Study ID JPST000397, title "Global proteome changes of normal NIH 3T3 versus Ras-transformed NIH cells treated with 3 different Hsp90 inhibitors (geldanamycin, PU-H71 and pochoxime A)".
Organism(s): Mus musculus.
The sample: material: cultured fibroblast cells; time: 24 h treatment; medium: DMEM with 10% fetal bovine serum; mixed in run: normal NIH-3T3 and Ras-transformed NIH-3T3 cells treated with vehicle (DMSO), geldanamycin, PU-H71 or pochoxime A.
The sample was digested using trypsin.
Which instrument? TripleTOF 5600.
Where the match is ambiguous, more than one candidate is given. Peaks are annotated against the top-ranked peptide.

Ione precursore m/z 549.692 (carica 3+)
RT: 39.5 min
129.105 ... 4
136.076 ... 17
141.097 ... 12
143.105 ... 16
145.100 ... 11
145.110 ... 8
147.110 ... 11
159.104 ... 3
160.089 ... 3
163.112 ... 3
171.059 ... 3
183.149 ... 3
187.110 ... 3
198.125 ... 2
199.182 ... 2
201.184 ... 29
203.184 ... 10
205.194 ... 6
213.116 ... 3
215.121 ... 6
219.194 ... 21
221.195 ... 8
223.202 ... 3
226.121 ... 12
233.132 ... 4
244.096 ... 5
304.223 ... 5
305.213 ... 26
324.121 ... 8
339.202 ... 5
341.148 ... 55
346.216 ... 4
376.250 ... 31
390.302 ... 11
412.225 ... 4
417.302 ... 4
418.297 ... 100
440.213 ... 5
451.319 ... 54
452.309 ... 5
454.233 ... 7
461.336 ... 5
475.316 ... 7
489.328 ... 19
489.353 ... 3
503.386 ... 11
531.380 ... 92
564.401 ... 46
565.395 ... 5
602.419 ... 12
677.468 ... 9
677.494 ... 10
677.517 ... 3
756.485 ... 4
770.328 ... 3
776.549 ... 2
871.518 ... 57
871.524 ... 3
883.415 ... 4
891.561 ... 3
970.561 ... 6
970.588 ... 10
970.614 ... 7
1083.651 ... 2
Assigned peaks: [(198.125, "int PQ-CO"), (226.121, "int PQ"), (305.213, "cleaved tag"), (339.202, "int LPQ"), (341.148, "int PQD"), (390.302, "a1"), (418.297, "b1"), (440.213, "int PQDV"), (451.319, "y1"), (503.386, "a2"), (531.380, "b2"), (564.401, "y2"), (677.494, "y3"), (756.485, "b4"), (776.549, "y4"), (871.518, "b5"), (970.588, "b6")]
Candidate sequences:
  [iTRAQ8plex]-ILPQDVILK[iTRAQ8plex], probability 0.99
PTMs: an iTRAQ 8-plex tag on the N-terminus and an iTRAQ 8-plex tag on K9
Formula: C63[13C]14H135N17[15N]2O19
Theoretical neutral mass: 1646.0592 Da
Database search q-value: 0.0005
Species: Mus musculus
Residues whose order the peaks leave open: P3-Q4